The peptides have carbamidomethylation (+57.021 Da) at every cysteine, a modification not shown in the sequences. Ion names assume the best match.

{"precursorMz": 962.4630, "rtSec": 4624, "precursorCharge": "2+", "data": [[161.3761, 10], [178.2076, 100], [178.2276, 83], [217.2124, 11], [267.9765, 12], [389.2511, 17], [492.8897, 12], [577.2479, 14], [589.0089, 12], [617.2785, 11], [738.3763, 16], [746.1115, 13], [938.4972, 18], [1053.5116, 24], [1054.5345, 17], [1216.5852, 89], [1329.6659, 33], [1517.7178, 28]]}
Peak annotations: 389.25 [y2]; 738.38 [y5]; 938.50 [y7]; 1053.51 [y8]; 1216.59 [y9]; 1329.67 [y10]; 1517.72 [y12]; 577.25 [b6-H2O]
Peptide matches:
1. TTGFGMIYDSLDYAK[GG]K, 0.85
2. TTGFGMIYDSLDYAKK[GG], 0.05
Calculated monoisotopic mass: 1922.9084 Da
Bonds covered: 7 of 15
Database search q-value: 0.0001
Protein: Small ribosomal subunit protein eS24 (RPS24, P62847)
Residues: 69-84
Protein's organism: Homo sapiens
Residues the ladder does not order: T1-F4, G5-M6, S10-L11, D12-A14, K15-K16

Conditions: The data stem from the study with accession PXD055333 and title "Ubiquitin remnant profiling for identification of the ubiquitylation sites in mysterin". Taxonomy: Homo sapiens. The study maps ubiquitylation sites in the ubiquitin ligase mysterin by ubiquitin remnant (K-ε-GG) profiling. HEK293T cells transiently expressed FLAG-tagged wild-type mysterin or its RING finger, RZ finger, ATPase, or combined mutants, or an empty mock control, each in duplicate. Experimental condition: strain: HEK293T; material: cells; genotype: mysterin RZ finger mutant (H4509A) overexpression; extract: K-ε-GG ubiquitin remnant peptide enrichment. Protein digestion was performed with trypsin. Fragmentation was carried out by HCD, with Orbitrap Fusion Lumos as the instrument.